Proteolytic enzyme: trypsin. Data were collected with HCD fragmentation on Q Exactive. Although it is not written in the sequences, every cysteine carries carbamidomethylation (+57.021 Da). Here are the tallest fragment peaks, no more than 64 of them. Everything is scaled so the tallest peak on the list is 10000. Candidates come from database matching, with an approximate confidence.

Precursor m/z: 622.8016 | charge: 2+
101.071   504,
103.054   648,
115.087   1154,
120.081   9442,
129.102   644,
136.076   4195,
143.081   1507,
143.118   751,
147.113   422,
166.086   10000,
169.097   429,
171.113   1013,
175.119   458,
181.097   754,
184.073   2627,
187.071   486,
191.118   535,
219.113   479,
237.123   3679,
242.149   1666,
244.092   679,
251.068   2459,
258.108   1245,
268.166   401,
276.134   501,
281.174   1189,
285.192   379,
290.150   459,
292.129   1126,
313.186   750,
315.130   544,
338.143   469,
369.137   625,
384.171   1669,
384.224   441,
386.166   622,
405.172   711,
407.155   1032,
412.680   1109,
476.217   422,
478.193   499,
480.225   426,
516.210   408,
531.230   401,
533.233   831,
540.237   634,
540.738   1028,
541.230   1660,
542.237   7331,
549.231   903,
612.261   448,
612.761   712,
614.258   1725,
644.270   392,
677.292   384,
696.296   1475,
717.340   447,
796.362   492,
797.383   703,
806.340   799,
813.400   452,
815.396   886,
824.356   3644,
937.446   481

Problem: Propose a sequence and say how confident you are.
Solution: YQDAAFAGLAAF (99%)

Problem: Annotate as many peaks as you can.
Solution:
- y1+, 166.086
- imm. F, 120.081
- imm. Y, 136.076
- y2+, 237.123
- b8+, 824.356
- internal-AGL, 242.149
- internal-AA, 143.081
- b6+, 696.296
- internal-DAA, 258.108
- internal-AA-CO, 115.087
- b2+, 292.129
- b3+, 407.155
- internal-GL, 171.113
- b5+, 549.231
- b8-H2O+, 806.340
- internal-GL-CO, 143.118
- internal-AGLA, 313.186
- internal-QD, 244.092
- internal-QDAA, 386.166
- internal-QDA, 315.130
- imm. Q, 101.071
- internal-FAG, 276.134
- b4+, 478.193
- a8+, 796.362
- internal-DA, 187.071
- b9+, 937.446
- y2-H2O+, 219.113
- y3-H2O+, 290.150

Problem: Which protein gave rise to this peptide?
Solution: Uncharacterized protein (D9Q98_005070, A0A9D4TNL1), residues 203 to 214.

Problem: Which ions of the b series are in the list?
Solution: b2, b3, b4, b5, b6, b8 and b9.

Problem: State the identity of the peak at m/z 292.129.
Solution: At m/z 292.129 the ion is b2+, which denotes the first 2 residues (YQ), charge 1+.

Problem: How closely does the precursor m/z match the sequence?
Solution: Taking 622.8009 as the calculated m/z, the error equals +1.1 ppm.